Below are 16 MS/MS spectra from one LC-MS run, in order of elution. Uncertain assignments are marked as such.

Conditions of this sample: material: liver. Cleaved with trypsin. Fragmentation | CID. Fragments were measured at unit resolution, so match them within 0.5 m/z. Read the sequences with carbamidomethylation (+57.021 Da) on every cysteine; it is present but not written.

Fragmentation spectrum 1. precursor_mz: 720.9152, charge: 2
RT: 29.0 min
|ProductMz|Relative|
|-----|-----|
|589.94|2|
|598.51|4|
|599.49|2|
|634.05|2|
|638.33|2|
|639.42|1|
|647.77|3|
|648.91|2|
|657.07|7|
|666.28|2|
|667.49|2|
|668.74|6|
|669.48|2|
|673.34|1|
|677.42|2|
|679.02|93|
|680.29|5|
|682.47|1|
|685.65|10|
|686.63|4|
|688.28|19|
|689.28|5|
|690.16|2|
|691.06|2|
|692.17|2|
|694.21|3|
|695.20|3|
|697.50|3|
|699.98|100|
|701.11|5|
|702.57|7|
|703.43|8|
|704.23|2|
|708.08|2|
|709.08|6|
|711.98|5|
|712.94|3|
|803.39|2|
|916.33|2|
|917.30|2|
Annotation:
803.39 → y7
Candidate sequences: {"KPTVVLHGYEAVK": 0.90}
Modified residues: none | Chemical formula: C67H109N17O18 | Precursor error: +1.5 ppm | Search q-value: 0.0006 | Stretches of unproven order: K1-L6, H7-K13

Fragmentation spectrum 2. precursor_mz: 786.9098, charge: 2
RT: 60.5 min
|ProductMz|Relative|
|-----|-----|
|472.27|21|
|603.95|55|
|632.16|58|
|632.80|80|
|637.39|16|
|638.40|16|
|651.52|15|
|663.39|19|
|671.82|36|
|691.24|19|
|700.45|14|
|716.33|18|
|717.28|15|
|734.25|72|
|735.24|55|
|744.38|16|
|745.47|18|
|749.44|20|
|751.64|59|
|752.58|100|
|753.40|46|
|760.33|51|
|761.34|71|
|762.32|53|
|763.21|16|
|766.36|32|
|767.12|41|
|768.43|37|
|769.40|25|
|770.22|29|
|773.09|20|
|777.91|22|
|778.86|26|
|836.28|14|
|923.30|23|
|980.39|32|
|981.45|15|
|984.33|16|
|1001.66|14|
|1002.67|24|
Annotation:
671.82 → y11^2
749.44 → y6
777.91 → parent-H2O^2
836.28 → y7
Candidate sequences: {"VMEETFSYLLGRK": 0.90}
Modified residues: none | Chemical formula: C71H113N17O21S | Precursor error: +2.1 ppm | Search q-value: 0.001 | Stretches of unproven order: V1-M2, E3-F6, Y8-K13

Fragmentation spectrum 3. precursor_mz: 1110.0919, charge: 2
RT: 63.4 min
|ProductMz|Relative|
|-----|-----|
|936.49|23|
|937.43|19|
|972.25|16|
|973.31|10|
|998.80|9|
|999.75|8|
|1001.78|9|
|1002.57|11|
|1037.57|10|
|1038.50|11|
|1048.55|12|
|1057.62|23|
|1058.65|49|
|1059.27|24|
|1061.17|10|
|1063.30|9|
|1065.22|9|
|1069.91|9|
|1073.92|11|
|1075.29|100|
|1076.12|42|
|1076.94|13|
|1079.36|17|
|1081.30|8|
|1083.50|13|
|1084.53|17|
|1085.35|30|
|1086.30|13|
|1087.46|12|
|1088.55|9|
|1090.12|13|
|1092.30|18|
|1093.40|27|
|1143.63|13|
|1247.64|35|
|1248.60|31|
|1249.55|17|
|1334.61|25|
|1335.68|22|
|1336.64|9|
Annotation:
936.49 → y9
972.25 → b8
973.31 → b8 13C
1037.57 → y10
1247.64 → y12
1248.60 → y12 13C
1334.61 → y13
1335.68 → y13 13C
Candidate sequences: {"SEVYYDKSPLTPILLGNPGR": 0.90}
Modified residues: none | Chemical formula: C101H159N25O31 | Precursor error: +2.6 ppm | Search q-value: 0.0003 | Stretches of unproven order: S1-K7, P9-L10, P12-R20

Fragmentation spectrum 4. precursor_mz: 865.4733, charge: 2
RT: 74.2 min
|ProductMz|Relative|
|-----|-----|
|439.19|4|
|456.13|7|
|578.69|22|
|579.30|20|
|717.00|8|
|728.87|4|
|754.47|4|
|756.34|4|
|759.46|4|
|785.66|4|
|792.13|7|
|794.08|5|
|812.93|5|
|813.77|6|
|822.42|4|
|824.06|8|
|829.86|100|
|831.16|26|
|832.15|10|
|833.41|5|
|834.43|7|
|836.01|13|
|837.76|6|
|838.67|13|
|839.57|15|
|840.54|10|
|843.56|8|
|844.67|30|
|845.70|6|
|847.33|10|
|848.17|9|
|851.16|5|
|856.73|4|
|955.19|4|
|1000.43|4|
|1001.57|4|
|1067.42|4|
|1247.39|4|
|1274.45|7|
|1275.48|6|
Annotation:
439.19 → y4-NH3
456.13 → y4
578.69 → y10^2
759.46 → y7
1000.43 → y9
1274.45 → b11
1275.48 → b11 13C
Candidate sequences: {"(-17.03)-QYALDRIQFGVPLAR": 0.90}
Modified residues: cyclisation to pyroglutamate on the N-terminus | Chemical formula: C80H124N22O21 | Precursor error: +0.5 ppm | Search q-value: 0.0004 | Stretches of unproven order: Q1-D5, I7-Q8, F9-V11, P12-R15

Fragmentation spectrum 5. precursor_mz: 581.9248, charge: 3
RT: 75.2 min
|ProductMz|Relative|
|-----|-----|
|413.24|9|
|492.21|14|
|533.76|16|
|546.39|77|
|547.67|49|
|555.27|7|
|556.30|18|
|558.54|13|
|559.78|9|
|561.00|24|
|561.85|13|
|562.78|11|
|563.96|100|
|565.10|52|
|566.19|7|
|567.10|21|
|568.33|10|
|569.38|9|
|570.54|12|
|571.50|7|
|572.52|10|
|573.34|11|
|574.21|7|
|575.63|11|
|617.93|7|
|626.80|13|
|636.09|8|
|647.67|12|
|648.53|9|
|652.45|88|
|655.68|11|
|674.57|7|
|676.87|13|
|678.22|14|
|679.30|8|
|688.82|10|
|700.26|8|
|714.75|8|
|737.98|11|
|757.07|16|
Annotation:
492.21 → y4
533.76 → b9^2
617.93 → b10-H2O^2
626.80 → b10^2
678.22 → y5
679.30 → y5 13C
700.26 → b11^2
757.07 → b12^2
Candidate sequences: {"AHMDEDGYFWFLGR": 0.90}
Modified residues: none | Chemical formula: C81H106N20O22S | Precursor error: +0.8 ppm | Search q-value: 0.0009 | Stretches of unproven order: A1-F9, G13-R14

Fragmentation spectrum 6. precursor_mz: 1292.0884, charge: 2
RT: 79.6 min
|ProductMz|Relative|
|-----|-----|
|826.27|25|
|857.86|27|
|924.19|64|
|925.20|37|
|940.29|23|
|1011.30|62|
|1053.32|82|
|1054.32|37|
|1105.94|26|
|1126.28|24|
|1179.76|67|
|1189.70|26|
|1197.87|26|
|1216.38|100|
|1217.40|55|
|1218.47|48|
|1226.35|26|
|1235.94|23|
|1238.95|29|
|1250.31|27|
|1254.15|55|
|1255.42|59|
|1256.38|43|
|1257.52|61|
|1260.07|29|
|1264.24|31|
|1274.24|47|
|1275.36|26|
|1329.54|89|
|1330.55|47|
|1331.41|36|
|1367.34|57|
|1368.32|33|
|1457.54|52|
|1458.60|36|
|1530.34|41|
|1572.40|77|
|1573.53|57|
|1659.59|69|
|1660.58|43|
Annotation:
826.27 → b6
924.19 → y8
925.20 → y8 13C
940.29 → b7
1011.30 → y9
1053.32 → b8
1054.32 → b8 13C
1126.28 → y10
1197.87 → b19^2
1216.38 → b9
1217.40 → b9 13C
1226.35 → b20^2
1254.15 → y11
1329.54 → b10
1330.55 → b10 13C
1367.34 → y12
1368.32 → y12 13C
1457.54 → b11
1458.60 → b11 13C
1530.34 → y13
1659.59 → b13
1660.58 → b13 13C
Candidate sequences: {"TYREYLNLYLQDSPEACDYGL": 0.99}
Modified residues: only the fixed ones | Chemical formula: C115H167N27O39S | Precursor error: -0.5 ppm | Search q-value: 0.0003 | Stretches of unproven order: T1-L6, P14-Y19

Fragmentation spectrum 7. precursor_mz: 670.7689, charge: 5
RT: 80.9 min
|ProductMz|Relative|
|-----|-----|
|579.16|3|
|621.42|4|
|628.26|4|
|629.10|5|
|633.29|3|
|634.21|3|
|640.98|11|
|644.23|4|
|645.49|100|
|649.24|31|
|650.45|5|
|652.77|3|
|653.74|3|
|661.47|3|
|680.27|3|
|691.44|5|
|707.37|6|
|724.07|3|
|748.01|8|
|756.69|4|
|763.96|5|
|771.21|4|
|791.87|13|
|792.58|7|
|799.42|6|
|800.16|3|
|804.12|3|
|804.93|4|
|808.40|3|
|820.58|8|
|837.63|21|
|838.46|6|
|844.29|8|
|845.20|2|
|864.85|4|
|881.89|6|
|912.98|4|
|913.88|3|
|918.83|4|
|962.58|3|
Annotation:
680.27 → y5
707.37 → b7
791.87 → b15^2 or b22^3
837.63 → b23^3
Candidate sequences: {"LRPVAGLLSSRDFLGGLAFRVFHCTQYIR": 0.90}
Modified residues: only the fixed ones | Chemical formula: C153H241N45O38S | Precursor error: +1.5 ppm | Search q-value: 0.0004 | Stretches of unproven order: L1-L7, L8-H23, T25-R29

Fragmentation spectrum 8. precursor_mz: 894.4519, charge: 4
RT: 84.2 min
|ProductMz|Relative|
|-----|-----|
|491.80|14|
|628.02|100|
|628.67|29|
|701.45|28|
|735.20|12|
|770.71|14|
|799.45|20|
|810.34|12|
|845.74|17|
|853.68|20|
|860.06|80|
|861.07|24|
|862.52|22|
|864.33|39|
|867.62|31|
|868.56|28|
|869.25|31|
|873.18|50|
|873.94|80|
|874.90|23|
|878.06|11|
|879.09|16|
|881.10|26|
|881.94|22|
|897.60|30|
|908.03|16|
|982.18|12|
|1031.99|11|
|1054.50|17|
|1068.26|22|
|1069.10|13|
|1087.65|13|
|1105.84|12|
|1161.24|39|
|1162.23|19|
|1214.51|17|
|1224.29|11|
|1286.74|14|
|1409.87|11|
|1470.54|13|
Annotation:
491.80 → y8^2
628.02 → b11^2
701.45 → b12^2
735.20 → b19^3 or y12^2
799.45 → b14^2
881.10 → b15^2
908.03 → y15^2
1068.26 → b27^3
1087.65 → y18^2
1161.24 → y19^2
1214.51 → b21-H2O^2
1409.87 → y24^2
Candidate sequences: {"ARREEDGIVLDFPVYPTFPQDFHEVEDLIK": 0.90}
Modified residues: none | Chemical formula: C164H244N40O50 | Precursor error: +0.1 ppm | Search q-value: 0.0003 | Stretches of unproven order: A1-D6, G7-D11, P13-V14, P16-F22, H23-D27, L28-K30

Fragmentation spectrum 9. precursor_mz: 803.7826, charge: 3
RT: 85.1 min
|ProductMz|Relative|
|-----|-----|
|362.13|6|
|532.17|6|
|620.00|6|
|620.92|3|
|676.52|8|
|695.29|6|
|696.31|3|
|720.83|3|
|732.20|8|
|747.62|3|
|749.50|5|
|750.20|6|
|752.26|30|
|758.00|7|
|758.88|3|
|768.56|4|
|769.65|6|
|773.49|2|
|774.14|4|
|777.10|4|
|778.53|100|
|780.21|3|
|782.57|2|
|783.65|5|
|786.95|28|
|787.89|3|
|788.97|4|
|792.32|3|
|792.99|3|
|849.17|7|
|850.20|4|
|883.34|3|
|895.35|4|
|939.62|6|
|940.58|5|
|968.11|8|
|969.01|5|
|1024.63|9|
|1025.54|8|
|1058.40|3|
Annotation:
362.13 → y3
532.17 → y5
620.00 → b11^2
676.52 → b12^2
695.29 → y6
696.31 → y6 13C
758.00 → b13^2
895.35 → y8
939.62 → b16^2
968.11 → b17^2
1024.63 → b18^2
1058.40 → y9
Candidate sequences: {"AVQAVLRNLCLLYSLYGISQK": 0.90}
Modified residues: only the fixed ones | Chemical formula: C109H181N29O30S | Precursor error: +0.4 ppm | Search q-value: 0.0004 | Stretches of unproven order: A1-L11, S14-L15, S19-K21

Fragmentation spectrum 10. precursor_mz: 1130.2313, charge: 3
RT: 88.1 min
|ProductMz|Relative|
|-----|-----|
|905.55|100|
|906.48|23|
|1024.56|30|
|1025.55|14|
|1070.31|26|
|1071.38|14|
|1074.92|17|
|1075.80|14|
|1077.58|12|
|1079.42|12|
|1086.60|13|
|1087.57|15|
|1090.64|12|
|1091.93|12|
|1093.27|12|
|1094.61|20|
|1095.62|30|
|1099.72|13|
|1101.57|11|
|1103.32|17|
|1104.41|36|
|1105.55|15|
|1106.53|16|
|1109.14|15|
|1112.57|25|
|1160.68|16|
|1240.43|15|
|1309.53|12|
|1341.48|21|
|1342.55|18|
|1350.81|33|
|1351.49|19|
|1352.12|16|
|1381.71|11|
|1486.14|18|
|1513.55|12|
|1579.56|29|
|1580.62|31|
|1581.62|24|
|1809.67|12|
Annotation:
905.55 → y17^2
1024.56 → b19^2
1070.31 → y9
1071.38 → y9 13C
1074.92 → b20^2
1094.61 → b21-H2O^2
1103.32 → b21^2
1240.43 → y11
1341.48 → y12
1342.55 → y12 13C
1579.56 → b14
1809.67 → y17
Candidate sequences: {"KVPGFVCFLTSEDVPGSNITGIFNDETVFAK": 0.60, "something unlisted": 0.40}

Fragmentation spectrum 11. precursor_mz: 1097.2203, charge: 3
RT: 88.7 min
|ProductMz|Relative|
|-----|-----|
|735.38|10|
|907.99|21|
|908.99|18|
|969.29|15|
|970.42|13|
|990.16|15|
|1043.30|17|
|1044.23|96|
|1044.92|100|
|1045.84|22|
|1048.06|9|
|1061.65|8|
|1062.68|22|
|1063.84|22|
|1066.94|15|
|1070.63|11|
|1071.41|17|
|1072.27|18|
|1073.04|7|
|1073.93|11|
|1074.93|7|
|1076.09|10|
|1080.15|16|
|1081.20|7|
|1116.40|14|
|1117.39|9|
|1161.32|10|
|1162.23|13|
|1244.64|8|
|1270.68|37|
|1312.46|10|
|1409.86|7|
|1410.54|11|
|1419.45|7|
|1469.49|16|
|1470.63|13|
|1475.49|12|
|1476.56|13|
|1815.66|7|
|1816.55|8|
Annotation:
735.38 → y12^2
907.99 → y15^2
969.29 → b9
1044.92 → y27^3
1116.40 → b10
1117.39 → b10 13C
1161.32 → y19^2
1244.64 → y10
1312.46 → b12
1409.86 → y24^2
1469.49 → y12
1470.63 → y12 13C
1475.49 → b13
1476.56 → b13 13C
Candidate sequences: {"RAEDGIVLDFPVYPTFPQDFHEVEDLIK": 0.90}
Modified residues: none | Chemical formula: C153H225N35O46 | Precursor error: +1.5 ppm | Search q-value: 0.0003 | Stretches of unproven order: A2-D4, G5-D9, P11-V12, P14-F16, P17-Q18, D19-K28

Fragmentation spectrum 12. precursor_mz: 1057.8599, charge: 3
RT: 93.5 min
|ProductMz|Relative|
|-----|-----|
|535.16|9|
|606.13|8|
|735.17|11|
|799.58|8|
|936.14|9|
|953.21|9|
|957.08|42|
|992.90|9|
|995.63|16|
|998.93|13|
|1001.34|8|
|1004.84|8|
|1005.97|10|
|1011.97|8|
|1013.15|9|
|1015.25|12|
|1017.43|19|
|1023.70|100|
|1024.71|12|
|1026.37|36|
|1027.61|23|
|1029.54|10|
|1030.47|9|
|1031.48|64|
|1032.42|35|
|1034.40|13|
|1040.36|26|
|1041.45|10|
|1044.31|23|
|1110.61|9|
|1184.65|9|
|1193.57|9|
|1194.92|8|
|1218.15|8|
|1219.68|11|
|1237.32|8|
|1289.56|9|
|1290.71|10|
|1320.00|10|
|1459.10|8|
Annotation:
535.16 → y4
606.13 → y5
735.17 → y6
953.21 → b9
1005.97 → b19^2
1017.43 → y9-NH3
1034.40 → y9
1044.31 → y19^2
Candidate sequences: {"TAYFLASQAMVDNLALQDGQEGIEAFIQK": 0.90}
Modified residues: none | Chemical formula: C141H219N35O46S | Precursor error: -0.5 ppm | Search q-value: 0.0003 | Stretches of unproven order: T1-A9, V11-G19, E21-I23, F26-K29

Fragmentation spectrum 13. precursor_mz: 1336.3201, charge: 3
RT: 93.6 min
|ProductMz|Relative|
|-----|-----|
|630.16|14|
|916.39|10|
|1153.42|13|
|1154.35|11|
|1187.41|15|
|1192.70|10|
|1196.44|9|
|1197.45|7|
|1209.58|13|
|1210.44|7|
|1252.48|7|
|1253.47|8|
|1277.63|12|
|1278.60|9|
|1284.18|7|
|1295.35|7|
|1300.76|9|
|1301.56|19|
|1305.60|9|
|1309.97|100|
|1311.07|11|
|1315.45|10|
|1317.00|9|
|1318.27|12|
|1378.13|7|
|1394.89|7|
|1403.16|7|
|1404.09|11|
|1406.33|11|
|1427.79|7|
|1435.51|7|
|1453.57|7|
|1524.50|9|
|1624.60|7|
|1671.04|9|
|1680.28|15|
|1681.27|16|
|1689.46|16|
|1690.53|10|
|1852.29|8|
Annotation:
630.16 → y6
1153.42 → y10
1154.35 → y10 13C
1192.70 → y22^2
1196.44 → b10
1197.45 → b10 13C
1252.48 → y11
1253.47 → b11
1277.63 → y24^2
1318.27 → y25-H2O^2
1406.33 → y27^2
1427.79 → b27^2
1435.51 → b13-H2O
1453.57 → b13
1671.04 → y32^2
1680.28 → b31-H2O^2
1689.46 → b31^2
1852.29 → b34^2
Candidate sequences: {"HEWITTEEGIGTVGISNFAQEALGDVVYCSLPEVGTK": 0.90}
Modified residues: only the fixed ones | Chemical formula: C177H272N44O60S | Precursor error: +2.0 ppm | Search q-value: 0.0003 | Stretches of unproven order: H1-T5, T6-I10, T12-V13, G14-I15, S16-V26, Y28-L31, P32-V34, G35-K37

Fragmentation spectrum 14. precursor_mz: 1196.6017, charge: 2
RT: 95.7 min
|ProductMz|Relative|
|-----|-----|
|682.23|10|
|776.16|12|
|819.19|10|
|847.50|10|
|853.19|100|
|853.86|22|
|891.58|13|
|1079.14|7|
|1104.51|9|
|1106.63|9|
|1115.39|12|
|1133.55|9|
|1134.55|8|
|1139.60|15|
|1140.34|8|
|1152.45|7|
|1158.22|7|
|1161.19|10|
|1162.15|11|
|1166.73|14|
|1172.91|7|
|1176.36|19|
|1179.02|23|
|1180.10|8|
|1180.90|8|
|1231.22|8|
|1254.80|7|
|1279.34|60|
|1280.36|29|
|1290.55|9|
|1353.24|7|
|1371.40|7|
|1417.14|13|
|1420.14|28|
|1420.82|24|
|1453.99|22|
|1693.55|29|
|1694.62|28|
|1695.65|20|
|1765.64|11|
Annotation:
682.23 → y5 or b7-NH3
819.19 → y6
847.50 → y13^2
1133.55 → b11-NH3
1134.55 → b11-NH3 13C
1279.34 → b12
1280.36 → b12 13C
1353.24 → y10-NH3
1693.55 → y13
1694.62 → y13 13C
Candidate sequences: {"DLGTQLAPIIQEFFHSEQYR": 0.60, "something unlisted": 0.40}

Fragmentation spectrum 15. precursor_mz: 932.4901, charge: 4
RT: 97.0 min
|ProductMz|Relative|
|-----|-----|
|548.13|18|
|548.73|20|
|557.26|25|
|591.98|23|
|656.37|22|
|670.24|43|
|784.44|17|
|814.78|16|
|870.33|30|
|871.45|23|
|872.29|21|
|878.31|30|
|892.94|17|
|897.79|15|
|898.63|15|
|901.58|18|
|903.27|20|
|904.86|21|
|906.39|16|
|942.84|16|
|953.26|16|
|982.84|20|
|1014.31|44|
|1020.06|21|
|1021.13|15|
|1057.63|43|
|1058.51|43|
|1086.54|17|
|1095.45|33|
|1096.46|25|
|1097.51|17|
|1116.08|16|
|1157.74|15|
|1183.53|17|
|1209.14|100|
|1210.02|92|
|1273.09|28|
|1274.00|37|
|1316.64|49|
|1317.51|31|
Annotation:
548.13 → y11^2
557.26 → y5
591.98 → y12^2
670.24 → y6
784.44 → y15^2
870.33 → y8
878.31 → b17^2
942.84 → b18^2
953.26 → b27^3
1020.06 → b29^3 or y28^3
1057.63 → b30^3
1086.54 → y20^2
1095.45 → y11
1096.46 → y11 13C
1116.08 → b21^2
1209.14 → b22^2
1273.09 → b23^2
1316.64 → b24^2
Candidate sequences: {"AAPGDRTMLDSLWAAAQEFQAWKSPGASLLPVLTK": 0.90}
Modified residues: none | Chemical formula: C169H264N44O49S | Precursor error: +2.0 ppm | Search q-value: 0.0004 | Stretches of unproven order: A1-A15, A16-Q17, F19-Q20, P25-A27, S28-L29, P31-K35

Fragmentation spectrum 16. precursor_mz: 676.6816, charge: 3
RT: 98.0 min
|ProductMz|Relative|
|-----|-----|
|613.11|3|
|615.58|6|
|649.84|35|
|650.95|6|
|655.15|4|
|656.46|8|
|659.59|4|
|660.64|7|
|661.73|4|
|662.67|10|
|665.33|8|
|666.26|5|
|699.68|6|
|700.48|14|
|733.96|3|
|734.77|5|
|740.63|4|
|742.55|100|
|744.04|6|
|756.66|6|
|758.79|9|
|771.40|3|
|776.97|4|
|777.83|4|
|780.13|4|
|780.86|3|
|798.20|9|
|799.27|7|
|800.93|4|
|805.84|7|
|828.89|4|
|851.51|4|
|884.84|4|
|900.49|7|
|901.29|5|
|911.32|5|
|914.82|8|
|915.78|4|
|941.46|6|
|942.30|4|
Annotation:
665.33 → y5-H2O
798.20 → y6
Candidate sequences: {"SLDLSNPQDFIDYFLIK": 0.90}
Modified residues: none | Chemical formula: C95H142N20O29 | Precursor error: -1.1 ppm | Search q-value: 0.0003 | Stretches of unproven order: S1-I11, D12-K17